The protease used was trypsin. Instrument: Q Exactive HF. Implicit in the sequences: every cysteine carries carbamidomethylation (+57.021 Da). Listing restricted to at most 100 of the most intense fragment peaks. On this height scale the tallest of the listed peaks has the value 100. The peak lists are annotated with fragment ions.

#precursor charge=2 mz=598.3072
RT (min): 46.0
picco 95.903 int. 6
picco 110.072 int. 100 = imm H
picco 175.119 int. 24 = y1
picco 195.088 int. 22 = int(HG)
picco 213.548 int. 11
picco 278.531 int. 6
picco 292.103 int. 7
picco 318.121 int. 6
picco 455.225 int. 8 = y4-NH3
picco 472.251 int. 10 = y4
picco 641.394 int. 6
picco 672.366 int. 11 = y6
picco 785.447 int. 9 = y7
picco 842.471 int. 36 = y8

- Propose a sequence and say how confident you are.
  DTHGLSLPAER
Posterior probability: 99%

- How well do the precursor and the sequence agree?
  Error in ppm: +0.5 (calculated m/z 598.3069).

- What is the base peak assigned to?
  The signal at m/z 110.072 corresponds to imm H, namely the immonium ion of histidine.

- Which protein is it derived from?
  Phosphoglucomutase, alpha-D-glucose phosphate-specific (DC432_05495, A0A2T7WSI5, Microbacterium testaceum), residues 84 to 94 (not unique: other genes encoding it, 3).